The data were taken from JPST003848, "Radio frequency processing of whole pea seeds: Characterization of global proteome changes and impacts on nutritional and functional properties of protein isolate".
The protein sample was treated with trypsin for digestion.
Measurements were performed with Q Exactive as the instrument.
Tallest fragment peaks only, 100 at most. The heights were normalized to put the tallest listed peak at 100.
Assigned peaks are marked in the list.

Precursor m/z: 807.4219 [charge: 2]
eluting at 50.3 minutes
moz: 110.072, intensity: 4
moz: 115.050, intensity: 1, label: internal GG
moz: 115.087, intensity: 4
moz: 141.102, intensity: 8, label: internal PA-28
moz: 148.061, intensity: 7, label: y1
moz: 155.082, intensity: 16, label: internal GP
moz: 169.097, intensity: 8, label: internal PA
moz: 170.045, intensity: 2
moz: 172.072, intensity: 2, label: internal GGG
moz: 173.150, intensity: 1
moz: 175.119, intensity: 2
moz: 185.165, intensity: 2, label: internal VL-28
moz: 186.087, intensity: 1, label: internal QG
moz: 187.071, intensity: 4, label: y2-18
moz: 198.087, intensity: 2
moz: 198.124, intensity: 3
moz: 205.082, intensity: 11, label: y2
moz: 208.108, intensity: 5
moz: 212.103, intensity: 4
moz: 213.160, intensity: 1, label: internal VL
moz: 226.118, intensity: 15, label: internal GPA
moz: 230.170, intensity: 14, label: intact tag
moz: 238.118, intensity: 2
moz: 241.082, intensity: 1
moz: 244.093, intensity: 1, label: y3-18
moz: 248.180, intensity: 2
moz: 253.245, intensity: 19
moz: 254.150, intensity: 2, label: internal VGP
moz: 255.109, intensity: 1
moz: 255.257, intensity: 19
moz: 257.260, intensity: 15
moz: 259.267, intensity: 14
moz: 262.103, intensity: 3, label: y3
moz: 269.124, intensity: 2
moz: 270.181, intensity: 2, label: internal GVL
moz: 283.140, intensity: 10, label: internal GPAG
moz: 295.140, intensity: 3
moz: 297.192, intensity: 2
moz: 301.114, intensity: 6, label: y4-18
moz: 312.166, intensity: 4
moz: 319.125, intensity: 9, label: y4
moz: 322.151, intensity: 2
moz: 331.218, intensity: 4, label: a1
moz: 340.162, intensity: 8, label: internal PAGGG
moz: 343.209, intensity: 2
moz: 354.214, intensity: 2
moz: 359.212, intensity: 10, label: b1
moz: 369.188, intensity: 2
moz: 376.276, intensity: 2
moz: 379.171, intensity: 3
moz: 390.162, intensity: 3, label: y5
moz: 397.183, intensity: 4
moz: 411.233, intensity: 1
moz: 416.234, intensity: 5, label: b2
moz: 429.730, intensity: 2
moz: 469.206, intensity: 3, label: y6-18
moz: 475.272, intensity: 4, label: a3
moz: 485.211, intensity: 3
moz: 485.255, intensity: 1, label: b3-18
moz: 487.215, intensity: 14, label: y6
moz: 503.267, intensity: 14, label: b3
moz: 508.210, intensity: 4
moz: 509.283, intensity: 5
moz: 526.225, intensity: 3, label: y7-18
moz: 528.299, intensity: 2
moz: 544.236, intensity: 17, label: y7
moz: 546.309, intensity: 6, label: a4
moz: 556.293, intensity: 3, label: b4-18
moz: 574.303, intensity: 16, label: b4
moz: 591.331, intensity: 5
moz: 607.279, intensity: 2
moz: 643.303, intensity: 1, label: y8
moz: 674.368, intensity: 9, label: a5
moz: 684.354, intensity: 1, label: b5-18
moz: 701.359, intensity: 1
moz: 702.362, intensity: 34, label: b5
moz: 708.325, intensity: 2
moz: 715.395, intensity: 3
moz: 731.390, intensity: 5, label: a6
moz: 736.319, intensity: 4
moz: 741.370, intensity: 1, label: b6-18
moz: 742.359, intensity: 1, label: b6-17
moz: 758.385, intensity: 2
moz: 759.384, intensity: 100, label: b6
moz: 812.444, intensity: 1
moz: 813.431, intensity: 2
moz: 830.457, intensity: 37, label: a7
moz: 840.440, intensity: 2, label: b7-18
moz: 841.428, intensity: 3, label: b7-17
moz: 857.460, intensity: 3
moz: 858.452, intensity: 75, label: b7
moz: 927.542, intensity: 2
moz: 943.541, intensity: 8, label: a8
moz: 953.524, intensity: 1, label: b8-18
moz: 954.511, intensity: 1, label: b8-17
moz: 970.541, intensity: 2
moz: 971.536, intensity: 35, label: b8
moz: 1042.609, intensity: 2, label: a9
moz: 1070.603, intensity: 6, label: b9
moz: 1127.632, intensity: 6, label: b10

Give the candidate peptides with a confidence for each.
- [TMT6plex]-EGSAQGVLVGPAGGGE (99%)

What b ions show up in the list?
b1, b2, b3, b4, b5, b6, b7, b8, b9 and b10.

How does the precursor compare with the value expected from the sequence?
A theoretical m/z of 807.4203 puts the error at +2.0 ppm.

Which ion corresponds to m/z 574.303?
The peak at m/z 574.303 is assigned to b4, which represents the first 4 residues (EGSA), charge 1+.

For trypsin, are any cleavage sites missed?
None present.